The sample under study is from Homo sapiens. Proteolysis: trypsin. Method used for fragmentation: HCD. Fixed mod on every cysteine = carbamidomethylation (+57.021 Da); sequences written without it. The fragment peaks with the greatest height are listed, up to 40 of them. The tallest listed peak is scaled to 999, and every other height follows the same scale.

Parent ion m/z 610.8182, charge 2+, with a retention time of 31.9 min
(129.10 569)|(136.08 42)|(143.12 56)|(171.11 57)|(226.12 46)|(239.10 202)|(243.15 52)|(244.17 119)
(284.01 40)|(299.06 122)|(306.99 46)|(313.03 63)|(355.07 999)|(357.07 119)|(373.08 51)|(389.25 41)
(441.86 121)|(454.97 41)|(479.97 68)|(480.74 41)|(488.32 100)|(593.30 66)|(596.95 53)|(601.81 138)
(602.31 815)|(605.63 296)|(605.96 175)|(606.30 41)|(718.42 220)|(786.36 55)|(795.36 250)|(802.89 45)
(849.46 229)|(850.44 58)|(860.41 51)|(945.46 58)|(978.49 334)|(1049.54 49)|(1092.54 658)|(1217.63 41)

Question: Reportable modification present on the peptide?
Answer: Yes, record deamidation on Q6.

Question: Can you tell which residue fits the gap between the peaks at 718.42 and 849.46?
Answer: The gap is 131.04, which matches methionine (M), residue mass 131.04.

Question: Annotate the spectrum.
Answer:
389.25 y_3+
488.32 y_4+
718.42 y_6+
849.46 y_7+
978.49 y_8+
1092.54 y_9+
243.15 b_2+
945.46 b_8+
480.74 y_8-H2O++
226.12 b_2-NH3+
601.81 precursor-H2O++
602.31 precursor-NH3++

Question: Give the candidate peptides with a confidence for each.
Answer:
  KNEMTQ(deam)VITR (confidence 99%)

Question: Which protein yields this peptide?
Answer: Tripartite motif-containing protein 55 (TRIM55, Q9BYV6), residues 226 to 235.

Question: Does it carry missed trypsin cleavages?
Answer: 1 left uncut: after K1.

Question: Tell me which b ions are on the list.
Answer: b2 and b8.

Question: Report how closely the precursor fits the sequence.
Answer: Computed m/z 610.8188, giving -1.0 ppm error.